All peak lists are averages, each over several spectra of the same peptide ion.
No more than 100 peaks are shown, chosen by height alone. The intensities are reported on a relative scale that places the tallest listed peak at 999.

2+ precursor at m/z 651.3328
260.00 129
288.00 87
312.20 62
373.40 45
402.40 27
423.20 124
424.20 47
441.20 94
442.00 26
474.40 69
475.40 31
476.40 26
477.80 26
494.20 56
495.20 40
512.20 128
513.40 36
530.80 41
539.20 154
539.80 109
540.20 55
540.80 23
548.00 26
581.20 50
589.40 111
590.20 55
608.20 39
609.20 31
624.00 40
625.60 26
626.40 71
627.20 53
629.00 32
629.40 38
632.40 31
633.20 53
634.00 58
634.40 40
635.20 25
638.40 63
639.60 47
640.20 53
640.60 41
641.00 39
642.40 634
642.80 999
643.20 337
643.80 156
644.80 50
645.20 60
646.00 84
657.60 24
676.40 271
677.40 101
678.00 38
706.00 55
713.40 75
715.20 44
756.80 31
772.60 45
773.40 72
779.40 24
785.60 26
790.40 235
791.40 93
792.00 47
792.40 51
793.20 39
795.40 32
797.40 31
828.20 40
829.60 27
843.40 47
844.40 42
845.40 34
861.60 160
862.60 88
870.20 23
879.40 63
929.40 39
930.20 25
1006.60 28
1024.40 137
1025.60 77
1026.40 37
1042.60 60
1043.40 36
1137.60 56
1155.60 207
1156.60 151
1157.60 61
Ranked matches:
#1 Q[-17.0265]LSEANSDTILK: 99%
PTMs: cyclisation to pyroglutamate on Q1 | Elemental formula: C55H92N14O22 | Calculated mass: 1300.6511 Da | Intensity explained: 50%
Peak labels:
* 373.40 = y3
* 474.40 = y4
* 589.40 = y5
* 676.40 = y6
* 790.40 = y7
* 861.60 = y8
* 539.20 = y10^2
* 312.20 = b3
* 441.20 = b4
* 512.20 = b5
* 626.40 = b6
* 713.40 = b7
* 929.40 = b9
* 1042.60 = b10
* 1155.60 = b11
* 773.40 = y7-NH3
* 423.20 = b4-H2O
* 494.20 = b5-H2O
* 608.20 = b6-H2O
* 1024.40 = b10-H2O
* 1137.60 = b11-H2O
* 642.80 = parent-H2O^2
* 677.40 = y6 M+1
* 791.40 = y7 M+1
* 862.60 = y8 M+1
* 1025.60 = b10-H2O M+1
* 1043.40 = b10 M+1
* 1156.60 = b11 M+1

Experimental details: organism=Danio rerio. MS/MS fragmentation: CID. The fragment scans are low resolution (about ±0.5 m/z).